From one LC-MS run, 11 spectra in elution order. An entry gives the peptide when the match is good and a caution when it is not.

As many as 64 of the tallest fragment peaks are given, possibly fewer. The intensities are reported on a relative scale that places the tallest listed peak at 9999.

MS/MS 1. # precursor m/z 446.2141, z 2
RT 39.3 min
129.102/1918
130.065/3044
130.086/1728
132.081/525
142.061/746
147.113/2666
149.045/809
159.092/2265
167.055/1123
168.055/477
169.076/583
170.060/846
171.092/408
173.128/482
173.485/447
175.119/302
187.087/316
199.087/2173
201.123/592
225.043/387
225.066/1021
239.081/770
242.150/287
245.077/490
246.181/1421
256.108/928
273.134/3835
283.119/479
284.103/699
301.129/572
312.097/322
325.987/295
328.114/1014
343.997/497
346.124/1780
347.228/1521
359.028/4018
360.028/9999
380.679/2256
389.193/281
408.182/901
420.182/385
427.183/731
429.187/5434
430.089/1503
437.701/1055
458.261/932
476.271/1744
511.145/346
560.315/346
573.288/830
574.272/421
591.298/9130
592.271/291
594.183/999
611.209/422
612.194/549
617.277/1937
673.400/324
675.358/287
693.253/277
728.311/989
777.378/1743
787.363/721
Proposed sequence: NWDETVK, probability 99%
Formula: C39H58N10O14; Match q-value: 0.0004; Stretches of unproven order: none
Fragment matches:
mz,ion
591.30,y5
273.13,a2
147.11,y1
159.09,imm W
380.68,y6-NH3²⁺
129.10,y1-H2O
346.12,internal DET
476.27,y4
777.38,y6
130.09,y1-NH3
347.23,y3
246.18,y2
437.70,p-NH3²⁺
328.11,internal DET-H2O
458.26,y4-H2O
573.29,y5-H2O
284.10,b2-NH3
301.13,b2
283.12,b2-H2O
574.27,y5-NH3
389.19,y6²⁺

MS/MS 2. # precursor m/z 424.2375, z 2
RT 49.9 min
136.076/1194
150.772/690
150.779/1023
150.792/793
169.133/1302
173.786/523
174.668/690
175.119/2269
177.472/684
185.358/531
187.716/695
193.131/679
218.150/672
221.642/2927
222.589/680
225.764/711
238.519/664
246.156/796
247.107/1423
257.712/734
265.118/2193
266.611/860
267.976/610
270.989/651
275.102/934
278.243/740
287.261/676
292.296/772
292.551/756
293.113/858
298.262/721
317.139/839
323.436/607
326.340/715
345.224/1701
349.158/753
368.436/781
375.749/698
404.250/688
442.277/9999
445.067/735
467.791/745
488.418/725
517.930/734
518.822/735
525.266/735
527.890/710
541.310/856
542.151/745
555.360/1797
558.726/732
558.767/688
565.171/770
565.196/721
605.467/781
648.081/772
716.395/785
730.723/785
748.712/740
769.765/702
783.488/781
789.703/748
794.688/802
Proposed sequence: EYLPVAR, probability 98%
Formula: C39H62N10O11; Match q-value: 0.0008; Stretches of unproven order: E1-Y2
Fragment matches:
mz,ion
442.28,y4
221.64,y4²⁺
175.12,y1
265.12,a2
555.36,y5
345.22,y3
136.08,imm Y
275.10,b2-H2O
293.11,b2
246.16,y2

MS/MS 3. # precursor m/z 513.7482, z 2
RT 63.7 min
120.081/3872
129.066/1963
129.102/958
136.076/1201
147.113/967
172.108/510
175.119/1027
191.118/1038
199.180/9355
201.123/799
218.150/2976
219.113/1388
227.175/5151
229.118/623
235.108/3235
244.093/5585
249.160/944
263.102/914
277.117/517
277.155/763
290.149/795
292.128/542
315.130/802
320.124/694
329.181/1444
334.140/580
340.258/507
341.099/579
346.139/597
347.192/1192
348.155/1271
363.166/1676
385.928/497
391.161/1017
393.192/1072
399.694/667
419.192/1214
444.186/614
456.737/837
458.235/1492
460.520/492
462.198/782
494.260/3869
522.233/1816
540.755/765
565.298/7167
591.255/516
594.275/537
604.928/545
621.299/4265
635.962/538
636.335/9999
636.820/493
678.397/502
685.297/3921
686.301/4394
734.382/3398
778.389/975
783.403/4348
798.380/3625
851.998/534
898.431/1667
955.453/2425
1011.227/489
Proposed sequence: AGDFAAFEAK, probability 99%
Formula: C47H67N11O15; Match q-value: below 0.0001; Stretches of unproven order: none
Fragment matches:
mz,ion
636.34,y6
565.30,y5
244.09,b3
783.40,y7
120.08,imm F
494.26,y4
235.11,internal DF-CO
218.15,y2
955.45,y9
129.07,b2
363.17,a4
898.43,y8
329.18,y3-H2O
219.11,internal FA
348.16,internal AFE
419.19,internal AAFE
347.19,y3
191.12,internal FA-CO
391.16,b4
147.11,y1
129.10,y1-H2O
263.10,internal DF
201.12,y2-NH3
290.15,internal FAA
462.20,b5
320.12,internal GDF
444.19,b5-H2O
334.14,internal DFA
277.12,internal FE

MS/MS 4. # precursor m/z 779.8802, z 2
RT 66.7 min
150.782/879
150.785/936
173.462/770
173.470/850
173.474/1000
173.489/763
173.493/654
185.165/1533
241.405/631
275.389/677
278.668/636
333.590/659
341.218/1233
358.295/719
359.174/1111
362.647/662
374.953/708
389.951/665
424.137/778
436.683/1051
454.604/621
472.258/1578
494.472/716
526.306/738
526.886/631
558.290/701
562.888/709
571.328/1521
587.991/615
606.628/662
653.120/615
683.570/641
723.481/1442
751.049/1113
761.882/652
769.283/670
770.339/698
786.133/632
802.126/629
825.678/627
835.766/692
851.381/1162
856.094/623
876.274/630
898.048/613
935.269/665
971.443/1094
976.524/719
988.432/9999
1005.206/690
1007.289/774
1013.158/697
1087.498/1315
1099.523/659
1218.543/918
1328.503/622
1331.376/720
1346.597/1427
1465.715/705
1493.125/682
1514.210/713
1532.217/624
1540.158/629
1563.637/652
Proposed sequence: VLGAMVPEDAADSAGR, probability 90%
Formula: C64H107N19O24S; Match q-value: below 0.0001; Stretches of unproven order: V1-L2, G3-A4, P7-R16
Fragment matches:
mz,ion
988.43,y10
472.26,b5
185.17,a2
571.33,b6
1346.60,y14
1087.50,y11
341.22,b4
359.17,internal GAMV
1218.54,y12

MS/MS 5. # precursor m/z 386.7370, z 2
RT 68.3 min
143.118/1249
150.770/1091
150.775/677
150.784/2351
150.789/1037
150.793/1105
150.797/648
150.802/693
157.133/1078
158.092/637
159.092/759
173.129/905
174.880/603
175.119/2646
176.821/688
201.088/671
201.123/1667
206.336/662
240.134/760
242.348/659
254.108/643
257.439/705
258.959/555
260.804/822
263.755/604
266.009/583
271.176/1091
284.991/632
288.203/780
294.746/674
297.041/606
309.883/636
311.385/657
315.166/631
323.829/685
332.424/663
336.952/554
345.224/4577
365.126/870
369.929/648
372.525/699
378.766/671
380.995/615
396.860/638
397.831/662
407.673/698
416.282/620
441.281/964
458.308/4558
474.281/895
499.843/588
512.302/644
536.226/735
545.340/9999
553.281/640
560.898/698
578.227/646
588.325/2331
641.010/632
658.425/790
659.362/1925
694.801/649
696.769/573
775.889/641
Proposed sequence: GGLSLGLR, probability 99%
Formula: C33H61N11O10; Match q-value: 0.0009; Stretches of unproven order: none
Fragment matches:
mz,ion
545.34,y5
345.22,y3
458.31,y4
175.12,y1
271.18,y2-NH3
441.28,y4-NH3
658.43,y6
288.20,y2
158.09,y1-NH3
315.17,b4

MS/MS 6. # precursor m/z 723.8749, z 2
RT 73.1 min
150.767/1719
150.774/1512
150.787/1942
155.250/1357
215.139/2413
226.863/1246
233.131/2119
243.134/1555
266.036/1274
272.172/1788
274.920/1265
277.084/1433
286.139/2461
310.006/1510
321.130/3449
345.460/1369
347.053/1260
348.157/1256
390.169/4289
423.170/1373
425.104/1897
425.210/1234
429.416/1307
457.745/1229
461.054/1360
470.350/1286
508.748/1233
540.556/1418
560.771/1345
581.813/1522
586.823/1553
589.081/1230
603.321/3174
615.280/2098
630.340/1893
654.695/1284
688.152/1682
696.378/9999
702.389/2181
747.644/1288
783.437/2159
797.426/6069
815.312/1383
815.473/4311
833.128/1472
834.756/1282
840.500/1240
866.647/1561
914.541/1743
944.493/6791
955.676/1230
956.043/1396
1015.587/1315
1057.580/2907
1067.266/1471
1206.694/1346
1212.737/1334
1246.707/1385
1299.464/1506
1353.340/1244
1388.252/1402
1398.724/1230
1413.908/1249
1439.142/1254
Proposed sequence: LEM[Oxidation]IFTPAAGGAPR, probability 90%
Formula: C64H103N17O19S; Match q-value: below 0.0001; Stretches of unproven order: L1-E2, P7-A12, P13-R14
Fragment matches:
mz,ion
696.38,y8
944.49,y10
797.43,y9
390.17,b3
1057.58,y11
215.14,a2
272.17,y2
243.13,b2

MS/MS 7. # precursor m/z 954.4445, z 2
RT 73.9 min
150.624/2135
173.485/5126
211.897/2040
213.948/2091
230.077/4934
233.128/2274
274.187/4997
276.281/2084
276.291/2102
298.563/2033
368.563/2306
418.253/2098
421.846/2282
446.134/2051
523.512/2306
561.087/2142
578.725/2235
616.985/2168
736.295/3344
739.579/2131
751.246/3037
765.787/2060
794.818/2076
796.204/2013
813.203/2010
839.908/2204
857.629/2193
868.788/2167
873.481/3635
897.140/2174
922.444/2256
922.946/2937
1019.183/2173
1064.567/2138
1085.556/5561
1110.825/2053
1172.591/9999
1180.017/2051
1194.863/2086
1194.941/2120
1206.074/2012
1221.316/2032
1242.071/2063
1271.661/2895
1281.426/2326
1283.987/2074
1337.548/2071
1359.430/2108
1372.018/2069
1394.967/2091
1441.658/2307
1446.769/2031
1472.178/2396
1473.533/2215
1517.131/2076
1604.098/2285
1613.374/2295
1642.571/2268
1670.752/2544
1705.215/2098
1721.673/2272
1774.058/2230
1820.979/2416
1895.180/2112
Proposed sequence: GGDM[Oxidation]PYVSPDGNTIVDVR, probability 90%
Formula: C80H126N22O30S; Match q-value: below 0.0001; Stretches of unproven order: G1-D3, M4-Y6, P9-D10, G11-D16, V17-R18
Fragment matches:
mz,ion
1172.59,y11
1085.56,y10
274.19,y2
230.08,b3
873.48,y8
736.30,b7
922.95,p-CH4SO²⁺ iso1
1271.66,y12
922.44,p-CH4SO²⁺
839.91,y15²⁺

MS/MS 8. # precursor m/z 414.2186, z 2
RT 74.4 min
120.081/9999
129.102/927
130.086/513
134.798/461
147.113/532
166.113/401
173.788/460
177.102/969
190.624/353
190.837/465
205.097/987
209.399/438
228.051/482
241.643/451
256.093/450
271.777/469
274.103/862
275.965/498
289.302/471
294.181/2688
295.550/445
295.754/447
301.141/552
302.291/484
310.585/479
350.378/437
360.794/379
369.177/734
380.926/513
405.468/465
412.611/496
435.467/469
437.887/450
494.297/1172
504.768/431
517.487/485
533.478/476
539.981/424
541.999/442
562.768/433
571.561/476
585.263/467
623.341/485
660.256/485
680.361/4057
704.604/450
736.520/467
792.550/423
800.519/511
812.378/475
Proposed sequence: FGESLFK, probability 99%
Formula: C40H58N8O11; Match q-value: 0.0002; Stretches of unproven order: S4-L5
Fragment matches:
mz,ion
120.08,imm F
680.36,y6
294.18,y2
494.30,y4
205.10,b2
177.10,a2
129.10,y1-H2O
274.10,internal GES
147.11,y1
130.09,y1-NH3
623.34,y5
256.09,internal GES-H2O

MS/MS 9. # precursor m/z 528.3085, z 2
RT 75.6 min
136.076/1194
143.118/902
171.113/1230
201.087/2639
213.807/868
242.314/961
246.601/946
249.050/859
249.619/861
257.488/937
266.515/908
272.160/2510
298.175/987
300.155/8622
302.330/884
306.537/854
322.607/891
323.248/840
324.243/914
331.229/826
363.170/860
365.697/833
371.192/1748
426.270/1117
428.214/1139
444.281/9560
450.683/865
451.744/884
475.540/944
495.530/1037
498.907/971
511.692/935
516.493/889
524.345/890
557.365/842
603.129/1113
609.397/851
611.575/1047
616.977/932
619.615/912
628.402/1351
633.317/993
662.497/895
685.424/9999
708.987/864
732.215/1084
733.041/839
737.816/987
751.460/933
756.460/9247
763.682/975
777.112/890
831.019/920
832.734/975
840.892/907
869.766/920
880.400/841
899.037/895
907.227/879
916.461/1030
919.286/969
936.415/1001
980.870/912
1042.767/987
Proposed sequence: QLEEKPALK, probability 70% / something unlisted, probability 30%
Fragment matches:
mz,ion
685.42,y6
371.19,b3
331.23,y3

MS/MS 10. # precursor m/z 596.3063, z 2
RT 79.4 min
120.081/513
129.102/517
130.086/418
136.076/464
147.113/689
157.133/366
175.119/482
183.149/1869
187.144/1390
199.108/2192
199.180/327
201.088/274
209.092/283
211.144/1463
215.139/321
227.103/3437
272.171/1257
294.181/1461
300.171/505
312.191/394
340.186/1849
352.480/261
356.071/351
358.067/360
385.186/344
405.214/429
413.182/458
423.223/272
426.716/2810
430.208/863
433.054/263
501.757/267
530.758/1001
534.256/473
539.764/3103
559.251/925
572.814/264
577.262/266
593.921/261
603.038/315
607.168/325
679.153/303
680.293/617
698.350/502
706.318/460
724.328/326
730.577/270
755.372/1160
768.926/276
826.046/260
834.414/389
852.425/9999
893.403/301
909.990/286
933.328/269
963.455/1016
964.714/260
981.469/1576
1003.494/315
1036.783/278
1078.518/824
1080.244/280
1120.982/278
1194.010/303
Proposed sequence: LPEPGFQEFK, probability 99%
Formula: C57H82N12O16; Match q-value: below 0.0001; Stretches of unproven order: F6-Q7
Fragment matches:
mz,ion
852.43,y7
227.10,internal PE
539.76,y9²⁺
426.72,y7²⁺
199.11,internal PE-CO
183.15,a2
340.19,b3
981.47,y8
211.14,b2
294.18,y2
755.37,y6
963.46,y8-H2O
530.76,y9-H2O²⁺
559.25,internal PGFQE
430.21,internal PGFQ
1078.52,y9
147.11,y1
129.10,y1-H2O
120.08,imm F
698.35,y5
534.26,y4-NH3
706.32,internal PGFQEF
405.21,y3-H2O
130.09,y1-NH3
312.19,a3
834.41,y7-H2O
209.09,internal PE-H2O
423.22,y3

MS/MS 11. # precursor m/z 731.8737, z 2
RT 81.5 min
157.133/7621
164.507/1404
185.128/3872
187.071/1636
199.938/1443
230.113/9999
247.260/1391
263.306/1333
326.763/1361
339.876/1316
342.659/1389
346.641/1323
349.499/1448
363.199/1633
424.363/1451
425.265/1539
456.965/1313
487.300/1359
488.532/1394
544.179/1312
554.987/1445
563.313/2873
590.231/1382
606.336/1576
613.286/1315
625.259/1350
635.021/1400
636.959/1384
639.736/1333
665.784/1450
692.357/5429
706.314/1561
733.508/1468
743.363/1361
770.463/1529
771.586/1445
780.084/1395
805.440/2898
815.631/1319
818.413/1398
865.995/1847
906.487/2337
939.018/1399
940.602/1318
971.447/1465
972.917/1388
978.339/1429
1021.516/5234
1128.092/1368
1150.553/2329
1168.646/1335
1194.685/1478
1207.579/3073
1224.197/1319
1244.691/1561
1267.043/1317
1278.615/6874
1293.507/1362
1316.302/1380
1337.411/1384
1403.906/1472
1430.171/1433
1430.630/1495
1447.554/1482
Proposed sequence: AIAGEDTLESLTSR, probability 99%
Formula: C60H103N17O25; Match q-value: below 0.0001; Stretches of unproven order: A1-I2, S10-L11, T12-R14
Fragment matches:
mz,ion
157.13,a2
1278.62,y12
692.36,y6
1021.52,y9
185.13,b2
1207.58,y11
805.44,y7
563.31,y5
906.49,y8
1150.55,y10
363.20,y3

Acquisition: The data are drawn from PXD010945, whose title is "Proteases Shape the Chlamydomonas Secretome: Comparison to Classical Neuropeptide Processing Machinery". The sample material stems from Chlamydomonas reinhardtii. The sample: material: soluble secretome of mating gametes; extract: SDS-PAGE gel slice, tryptic digest. Digestion was done with trypsin. The spectra were recorded on Orbitrap Fusion.